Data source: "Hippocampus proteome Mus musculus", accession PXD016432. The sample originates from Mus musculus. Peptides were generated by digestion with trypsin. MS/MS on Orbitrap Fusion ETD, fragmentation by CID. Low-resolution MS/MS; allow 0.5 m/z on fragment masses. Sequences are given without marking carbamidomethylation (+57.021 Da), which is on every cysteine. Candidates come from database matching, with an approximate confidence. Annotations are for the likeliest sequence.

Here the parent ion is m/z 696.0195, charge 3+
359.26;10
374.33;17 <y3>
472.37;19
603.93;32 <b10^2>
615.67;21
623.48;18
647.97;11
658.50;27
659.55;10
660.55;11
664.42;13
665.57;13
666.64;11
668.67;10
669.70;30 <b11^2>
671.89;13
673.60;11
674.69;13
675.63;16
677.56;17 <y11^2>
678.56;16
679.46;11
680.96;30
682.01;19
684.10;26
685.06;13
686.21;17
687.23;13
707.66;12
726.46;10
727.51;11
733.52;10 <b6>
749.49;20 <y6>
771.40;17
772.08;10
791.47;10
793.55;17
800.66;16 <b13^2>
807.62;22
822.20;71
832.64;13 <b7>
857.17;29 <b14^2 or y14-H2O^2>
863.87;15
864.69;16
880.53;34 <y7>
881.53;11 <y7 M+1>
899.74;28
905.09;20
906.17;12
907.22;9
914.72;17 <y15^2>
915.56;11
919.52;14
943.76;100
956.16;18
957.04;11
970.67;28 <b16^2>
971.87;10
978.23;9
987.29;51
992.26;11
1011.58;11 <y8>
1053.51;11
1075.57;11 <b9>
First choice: [Carbamyl]-SKPYLTVDQMMDFINLK
Match probability: 80%
Runners-up: another sequence or form (confidence 20%)
Precursor neutral mass: 2085.037 Da